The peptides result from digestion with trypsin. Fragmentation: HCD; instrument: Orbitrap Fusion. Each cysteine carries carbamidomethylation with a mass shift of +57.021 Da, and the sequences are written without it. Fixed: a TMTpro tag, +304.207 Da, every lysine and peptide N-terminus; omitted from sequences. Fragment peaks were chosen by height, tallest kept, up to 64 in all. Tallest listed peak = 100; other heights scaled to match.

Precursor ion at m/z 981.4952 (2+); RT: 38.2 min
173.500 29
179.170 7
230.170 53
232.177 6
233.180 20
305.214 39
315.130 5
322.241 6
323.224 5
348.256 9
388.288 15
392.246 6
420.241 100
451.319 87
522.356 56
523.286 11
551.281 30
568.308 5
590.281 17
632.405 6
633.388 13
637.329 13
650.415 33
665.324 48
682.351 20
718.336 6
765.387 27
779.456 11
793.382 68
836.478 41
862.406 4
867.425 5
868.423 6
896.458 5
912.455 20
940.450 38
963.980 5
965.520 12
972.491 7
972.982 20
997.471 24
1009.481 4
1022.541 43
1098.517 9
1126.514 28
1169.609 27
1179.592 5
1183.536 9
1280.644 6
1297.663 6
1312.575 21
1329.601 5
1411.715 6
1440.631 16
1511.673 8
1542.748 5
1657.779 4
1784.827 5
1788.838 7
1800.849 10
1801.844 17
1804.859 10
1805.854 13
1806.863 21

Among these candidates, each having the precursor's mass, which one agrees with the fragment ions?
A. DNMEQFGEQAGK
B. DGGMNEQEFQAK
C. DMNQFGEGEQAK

Answer: C
The b and y ions that match come to 8 for A, 10 for B and 22 for C.

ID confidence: very high
Fragment assignments: cleaved tag (305.21), internal GEQ (315.13), a1 (392.25), b1 (420.24), y1 (451.32), y2 (522.36), a2 (523.29), b2 (551.28), y3-H2O (632.41), y3-NH3 (633.39), a3 (637.33), y3 (650.42), b3 (665.32), a4 (765.39), y4 (779.46), b4 (793.38), y5 (836.48), a5 (912.46), b5 (940.45), y6 (965.52), p-H2O++ (972.49), p-NH3++ (972.98), b6 (997.47), y7 (1022.54), a7 (1098.52), b7 (1126.51), y8 (1169.61), b8 (1183.54), y9-NH3 (1280.64), y9 (1297.66), b9 (1312.58), y10 (1411.72), b10 (1440.63), b11 (1511.67), y11 (1542.75)